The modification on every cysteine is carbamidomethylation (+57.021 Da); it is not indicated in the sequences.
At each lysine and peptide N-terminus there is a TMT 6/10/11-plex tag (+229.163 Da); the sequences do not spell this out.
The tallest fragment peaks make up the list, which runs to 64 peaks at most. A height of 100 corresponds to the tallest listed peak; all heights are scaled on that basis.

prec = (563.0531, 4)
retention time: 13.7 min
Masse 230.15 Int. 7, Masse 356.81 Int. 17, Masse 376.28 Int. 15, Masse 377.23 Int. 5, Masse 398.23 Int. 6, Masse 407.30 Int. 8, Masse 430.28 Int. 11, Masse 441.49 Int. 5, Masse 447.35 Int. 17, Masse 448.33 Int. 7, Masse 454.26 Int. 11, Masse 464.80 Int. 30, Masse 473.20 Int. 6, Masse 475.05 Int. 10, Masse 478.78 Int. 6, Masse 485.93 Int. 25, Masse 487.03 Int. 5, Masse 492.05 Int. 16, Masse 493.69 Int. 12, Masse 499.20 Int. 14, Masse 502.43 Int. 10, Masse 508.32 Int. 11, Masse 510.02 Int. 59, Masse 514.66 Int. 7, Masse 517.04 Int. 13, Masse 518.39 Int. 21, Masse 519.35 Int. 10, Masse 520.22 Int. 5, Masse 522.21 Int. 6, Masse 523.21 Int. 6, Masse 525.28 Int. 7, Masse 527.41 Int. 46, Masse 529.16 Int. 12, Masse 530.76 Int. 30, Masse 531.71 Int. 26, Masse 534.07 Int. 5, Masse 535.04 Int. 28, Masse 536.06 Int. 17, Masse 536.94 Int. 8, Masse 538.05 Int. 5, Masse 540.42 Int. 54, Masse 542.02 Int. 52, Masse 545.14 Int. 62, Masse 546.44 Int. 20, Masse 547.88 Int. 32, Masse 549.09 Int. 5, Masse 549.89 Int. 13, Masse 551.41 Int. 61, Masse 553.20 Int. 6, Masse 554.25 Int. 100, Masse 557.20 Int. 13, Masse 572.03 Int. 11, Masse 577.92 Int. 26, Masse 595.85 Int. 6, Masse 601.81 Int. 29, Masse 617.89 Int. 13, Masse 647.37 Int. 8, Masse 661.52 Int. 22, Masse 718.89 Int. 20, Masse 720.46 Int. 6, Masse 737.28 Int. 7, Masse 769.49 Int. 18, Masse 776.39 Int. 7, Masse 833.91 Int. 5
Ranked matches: {"SHEETDSTKEEAAK": "99%"}
Theoretical neutral mass: 2248.1792 Da; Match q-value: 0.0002; Protein: Secretogranin-3 (SCG3, Q8WXD2); Organism: Homo sapiens; Precursor neutral mass: 2248.183 Da; Residues whose order the peaks leave open: S1-H2, T8-K9
Peak assignments: 376.28 = y1, 447.35 = y2, 518.39 = y3, 647.37 = y4, 776.39 = y5, 617.89 = y7^2, 661.52 = y8^2, 718.89 = y9^2, 769.49 = y10^2, 833.91 = y11^2, 454.26 = b2, 356.81 = b4^2, 407.30 = b5^2, 464.80 = b6^2, 508.32 = b7^2, 601.81 = b12^3, 430.28 = y2-NH3, 549.89 = b8-H2O^2, 377.23 = y1 iso1

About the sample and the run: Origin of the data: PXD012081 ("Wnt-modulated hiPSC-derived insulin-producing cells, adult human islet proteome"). Sample from Homo sapiens. Proteins were digested with trypsin. Data were collected with CID fragmentation on Orbitrap Fusion. Expect fragment mass errors of up to 0.5 m/z.